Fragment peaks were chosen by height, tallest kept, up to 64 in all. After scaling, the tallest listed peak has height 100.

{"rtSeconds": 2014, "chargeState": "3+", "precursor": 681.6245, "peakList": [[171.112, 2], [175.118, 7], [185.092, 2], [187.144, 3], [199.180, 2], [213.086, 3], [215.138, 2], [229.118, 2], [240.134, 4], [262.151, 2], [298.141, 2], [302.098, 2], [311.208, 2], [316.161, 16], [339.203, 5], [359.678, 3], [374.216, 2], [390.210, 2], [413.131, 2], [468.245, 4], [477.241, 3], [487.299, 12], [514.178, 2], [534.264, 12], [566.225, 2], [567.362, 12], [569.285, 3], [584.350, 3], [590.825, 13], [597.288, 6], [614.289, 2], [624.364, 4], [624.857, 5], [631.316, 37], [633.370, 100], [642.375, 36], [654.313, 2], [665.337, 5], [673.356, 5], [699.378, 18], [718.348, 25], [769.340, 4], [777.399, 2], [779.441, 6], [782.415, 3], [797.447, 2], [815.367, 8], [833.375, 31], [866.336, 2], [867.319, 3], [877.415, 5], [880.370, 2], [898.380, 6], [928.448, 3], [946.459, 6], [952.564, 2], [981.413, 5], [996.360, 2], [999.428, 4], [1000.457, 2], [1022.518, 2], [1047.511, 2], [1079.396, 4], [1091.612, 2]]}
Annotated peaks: b2 171.112 | y1 175.118 | int SP 185.092 | int TL-CO 187.144 | int TL 215.138 | int VE 229.118 | b3-H3PO4 240.134 | y2 262.151 | int EGD 302.098 | y6++ 316.161 | b4-H3PO4 339.203 | y7++ 359.678 | y3 390.210 | b5-H3PO4 468.245 | y4 477.241 | y5 534.264 | b5 566.225 | b6-H3PO4 597.288 | y6-NH3 614.289 | y6 631.316 | b7-H3PO4 654.313 | y7 718.348 | b8-H3PO4 769.340 | y8-H2O 815.367 | y8 833.375 | b8 867.319 | b9-H3PO4 898.380 | y9-H2O 928.448 | y9 946.459 | b9 996.360 | b10-H3PO4 999.428 | y10 1047.511 | b10-H2O 1079.396
Peptide call: VAS[+79.9663]VEEGDETLDSPGSQSR
Confidence: very strong, 99%
Formula: C78H128N23O39P
Calculated mass: 2041.8477 Da
Precursor error: +1.9 ppm
Matched intensity: 45%
Bond coverage: 13 of 18
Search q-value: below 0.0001
Species: Mus musculus
Order taken from the database: V1-A2, S3-E5, E6-D8

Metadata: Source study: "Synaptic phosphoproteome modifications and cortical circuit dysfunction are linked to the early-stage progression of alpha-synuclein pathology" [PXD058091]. The sample comes from Mus musculus. Experimental condition: strain: C57; material: sensorimotor cortex homogenate; treatment: alpha-synuclein preformed fibrils; time: 3 months post-injection; extract: phosphopeptide enrichment (PolyMAC). Digestion protease: trypsin. Instrument: Orbitrap Fusion Lumos (fragmentation by HCD).